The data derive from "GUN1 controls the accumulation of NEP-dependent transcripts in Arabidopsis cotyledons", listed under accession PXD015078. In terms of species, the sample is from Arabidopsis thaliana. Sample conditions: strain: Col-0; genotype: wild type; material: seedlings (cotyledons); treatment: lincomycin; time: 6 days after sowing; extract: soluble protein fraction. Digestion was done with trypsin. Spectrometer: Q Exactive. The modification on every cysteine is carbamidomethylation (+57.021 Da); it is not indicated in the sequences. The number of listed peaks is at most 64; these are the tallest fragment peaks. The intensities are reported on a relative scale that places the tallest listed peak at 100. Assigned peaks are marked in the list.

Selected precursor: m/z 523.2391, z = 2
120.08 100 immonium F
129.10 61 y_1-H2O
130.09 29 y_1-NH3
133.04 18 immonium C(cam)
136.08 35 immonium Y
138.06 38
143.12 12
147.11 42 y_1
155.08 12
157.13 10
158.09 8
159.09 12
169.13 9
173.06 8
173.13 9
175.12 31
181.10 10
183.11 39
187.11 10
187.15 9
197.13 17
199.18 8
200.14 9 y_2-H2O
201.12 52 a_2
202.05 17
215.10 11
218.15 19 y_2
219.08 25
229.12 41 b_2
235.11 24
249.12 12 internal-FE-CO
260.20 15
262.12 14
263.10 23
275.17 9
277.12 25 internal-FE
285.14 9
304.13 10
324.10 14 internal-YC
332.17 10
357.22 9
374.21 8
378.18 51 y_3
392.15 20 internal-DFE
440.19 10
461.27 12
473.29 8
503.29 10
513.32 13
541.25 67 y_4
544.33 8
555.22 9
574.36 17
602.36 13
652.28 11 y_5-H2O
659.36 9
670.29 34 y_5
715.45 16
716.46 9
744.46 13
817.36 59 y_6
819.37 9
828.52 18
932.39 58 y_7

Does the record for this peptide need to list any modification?
No, none to report.

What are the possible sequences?
IDFEYCAK
Probability: 0.99
Other contenders: -

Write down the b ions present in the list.
b2.

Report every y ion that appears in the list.
y1, y2, y3, y4, y5, y6 and y7.